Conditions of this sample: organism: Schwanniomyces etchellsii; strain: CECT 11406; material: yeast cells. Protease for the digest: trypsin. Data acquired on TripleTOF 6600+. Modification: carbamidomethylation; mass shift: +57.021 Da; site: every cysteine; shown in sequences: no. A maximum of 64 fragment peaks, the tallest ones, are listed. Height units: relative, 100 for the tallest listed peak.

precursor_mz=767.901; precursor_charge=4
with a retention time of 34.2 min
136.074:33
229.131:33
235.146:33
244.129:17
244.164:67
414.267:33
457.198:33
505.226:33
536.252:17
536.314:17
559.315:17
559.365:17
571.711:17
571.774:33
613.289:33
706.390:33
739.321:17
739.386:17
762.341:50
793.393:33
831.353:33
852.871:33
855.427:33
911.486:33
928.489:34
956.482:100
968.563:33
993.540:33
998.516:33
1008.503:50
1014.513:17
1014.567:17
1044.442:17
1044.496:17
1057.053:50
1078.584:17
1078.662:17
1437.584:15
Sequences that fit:
- VTIRNMVEAAAVRDLSEASVYSEYAVPK: 60%
Peaks accounted for:
136.074:33 (Y immonium)
229.131:33 (?)
235.146:33 (?)
244.129:17 (?)
244.164:67 (y2)
414.267:33 (y4)
457.198:33 (?)
505.226:33 (?)
536.252:17 (?)
536.314:17 (?)
559.315:17 (?)
559.365:17 (?)
571.711:17 (?)
571.774:33 (?)
613.289:33 (?)
706.390:33 (y6)
739.321:17 (?)
739.386:17 (?)
762.341:50 (?)
793.393:33 (y7)
831.353:33 (?)
852.871:33 (?)
855.427:33 (?)
911.486:33 (?)
928.489:34 (b17++)
956.482:100 (y8)
968.563:33 (?)
993.540:33 (?)
998.516:33 (b19-H2O++)
1008.503:50 (?)
1014.513:17 (?)
1014.567:17 (?)
1044.442:17 (?)
1044.496:17 (?)
1057.053:50 (b20++)
1078.584:17 (?)
1078.662:17 (?)
1437.584:15 (?)